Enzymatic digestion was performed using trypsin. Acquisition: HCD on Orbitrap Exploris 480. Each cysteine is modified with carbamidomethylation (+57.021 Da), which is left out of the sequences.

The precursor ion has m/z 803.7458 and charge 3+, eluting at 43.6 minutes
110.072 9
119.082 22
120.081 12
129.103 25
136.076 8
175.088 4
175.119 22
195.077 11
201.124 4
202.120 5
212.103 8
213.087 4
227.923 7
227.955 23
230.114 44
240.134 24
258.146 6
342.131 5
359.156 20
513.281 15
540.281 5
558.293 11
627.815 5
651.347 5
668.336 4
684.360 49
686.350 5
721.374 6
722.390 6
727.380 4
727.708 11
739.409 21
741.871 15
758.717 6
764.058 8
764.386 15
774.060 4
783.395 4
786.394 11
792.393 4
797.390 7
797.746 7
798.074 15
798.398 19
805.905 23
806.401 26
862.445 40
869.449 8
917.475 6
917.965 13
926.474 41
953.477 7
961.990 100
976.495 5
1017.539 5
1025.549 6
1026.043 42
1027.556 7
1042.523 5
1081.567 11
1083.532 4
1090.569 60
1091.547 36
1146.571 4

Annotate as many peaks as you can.
120.08 is imm F, 175.12 is y1, 202.12 is a2, 212.10 is b2-H2O, 213.09 is b2-NH3, 230.11 is b2, 240.13 is int. EK-H2O, 258.15 is int. EK, 342.13 is b3-NH3, 359.16 is b3, 513.28 is y8 2+, 540.28 is b5-H2O, 558.29 is b5, 627.82 is y10 2+, 651.35 is y5, 668.34 is b6-H2O, 684.36 is y11 2+, 686.35 is b6, 722.39 is y6, 727.38 is y18 3+, 741.87 is y12 2+, 797.39 is y13-NH3 2+, 797.75 is precursor-H2O 3+, 798.07 is precursor-NH3 3+, 805.91 is y13 2+, 806.40 is y13 2+ isotope, 862.45 is y14 2+, 869.45 is y7, 917.48 is y15-H2O 2+, 917.97 is y15-NH3 2+, 926.47 is y15 2+, 953.48 is y16-NH3 2+, 961.99 is y16 2+, 1017.54 is y17-NH3 2+, 1025.55 is y8, 1026.04 is y17 2+, 1042.52 is b9, 1081.57 is y18-H2O 2+, 1090.57 is y18 2+

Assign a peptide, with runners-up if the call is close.
TQEKAQLQDLNDRFASFIER
Conf.: 0.99
Lower-ranked matches: none